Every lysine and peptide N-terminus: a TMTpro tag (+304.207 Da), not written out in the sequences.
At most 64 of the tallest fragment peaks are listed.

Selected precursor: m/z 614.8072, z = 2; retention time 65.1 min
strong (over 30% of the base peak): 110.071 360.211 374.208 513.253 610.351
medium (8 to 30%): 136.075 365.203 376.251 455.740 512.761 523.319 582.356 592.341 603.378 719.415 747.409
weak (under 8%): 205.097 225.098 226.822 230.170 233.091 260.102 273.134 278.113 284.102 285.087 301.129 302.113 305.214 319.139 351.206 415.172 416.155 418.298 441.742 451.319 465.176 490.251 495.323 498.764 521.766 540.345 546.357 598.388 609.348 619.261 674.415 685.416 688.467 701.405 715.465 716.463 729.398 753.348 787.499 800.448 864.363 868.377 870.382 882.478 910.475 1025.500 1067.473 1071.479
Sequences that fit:
- AFSHYNW, probability 99%
Molecular formula: C53[13C]7H78N12[15N]2O14
Calculated monoisotopic mass: 1227.5997 Da
Intensity explained: 69%
Backbone bonds with an ion: 6 of 6
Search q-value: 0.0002
Protein match: Small ribosomal subunit protein uS7 (rpsG, Q6MJ12)
Protein positions: 151-157
Observed mass: 1227.600 Da
Order not shown by the fragments: none
What each peak is:
205.097 → y1
319.139 → y2
619.261 → y4
376.251 → b1
523.319 → b2
610.351 → b3
747.409 → b4
374.208 → b4++
910.475 → b5
455.740 → b5++
512.761 → b6++
301.129 → y2-H2O
302.113 → y2-NH3
465.176 → y3-NH3
592.341 → b3-H2O
729.398 → b4-H2O
365.203 → b4-H2O++
495.323 → a2
582.356 → a3
719.415 → a4
882.478 → a5
225.098 → int. SH
278.113 → int. YN
415.172 → int. HYN
110.071 → immonium H
136.075 → immonium Y
305.214 → intact tag

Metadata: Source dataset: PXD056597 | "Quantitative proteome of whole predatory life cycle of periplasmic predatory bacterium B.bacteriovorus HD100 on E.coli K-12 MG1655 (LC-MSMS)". The material is from Bdellovibrio bacteriovorus HD100. The sample: strain: HD100 and K-12 MG1655; material: cell pellet; genotype: wild type; medium: Ca/HEPES buffer. Protease: trypsin. Instrument | Orbitrap Fusion Lumos.